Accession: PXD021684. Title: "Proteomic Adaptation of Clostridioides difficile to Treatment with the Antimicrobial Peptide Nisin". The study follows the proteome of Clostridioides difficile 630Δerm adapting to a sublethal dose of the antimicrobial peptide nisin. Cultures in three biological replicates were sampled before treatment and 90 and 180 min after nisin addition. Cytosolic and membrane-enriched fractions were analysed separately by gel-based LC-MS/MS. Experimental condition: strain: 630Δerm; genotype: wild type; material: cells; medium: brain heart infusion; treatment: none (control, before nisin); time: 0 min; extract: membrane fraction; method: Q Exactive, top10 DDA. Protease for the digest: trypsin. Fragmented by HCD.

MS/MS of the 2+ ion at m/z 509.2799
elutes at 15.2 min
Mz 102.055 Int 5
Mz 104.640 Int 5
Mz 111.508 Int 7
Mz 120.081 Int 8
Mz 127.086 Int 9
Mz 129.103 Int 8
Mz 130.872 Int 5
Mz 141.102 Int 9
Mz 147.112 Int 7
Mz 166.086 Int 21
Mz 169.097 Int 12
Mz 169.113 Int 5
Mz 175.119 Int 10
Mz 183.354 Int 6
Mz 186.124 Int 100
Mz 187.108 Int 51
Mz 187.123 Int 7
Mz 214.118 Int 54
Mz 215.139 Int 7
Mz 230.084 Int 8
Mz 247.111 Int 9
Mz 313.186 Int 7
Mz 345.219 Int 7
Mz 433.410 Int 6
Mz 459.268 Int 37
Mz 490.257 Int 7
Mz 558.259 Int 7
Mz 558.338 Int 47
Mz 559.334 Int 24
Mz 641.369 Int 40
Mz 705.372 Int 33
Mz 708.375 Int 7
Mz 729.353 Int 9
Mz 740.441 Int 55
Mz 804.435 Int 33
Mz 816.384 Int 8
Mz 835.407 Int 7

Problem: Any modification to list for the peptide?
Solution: Yes: oxidation on M4.

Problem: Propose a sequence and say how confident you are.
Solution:
1) NVVM(ox)VGGVAR - 0.99

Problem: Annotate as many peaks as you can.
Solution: 175.119 [y1], 186.124 [a2], 214.118 [b2], 247.111 [internal VM(ox)], 313.186 [b3], 345.219 [y3], 459.268 [y5], 558.338 [y6], 641.369 [y7-CH4SO], 705.372 [y7], 740.441 [y8-CH4SO], 804.435 [y8]

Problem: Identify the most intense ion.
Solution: The ion a2 accounts for m/z 186.124: the first 2 residues (NV), charge 1+, minus CO.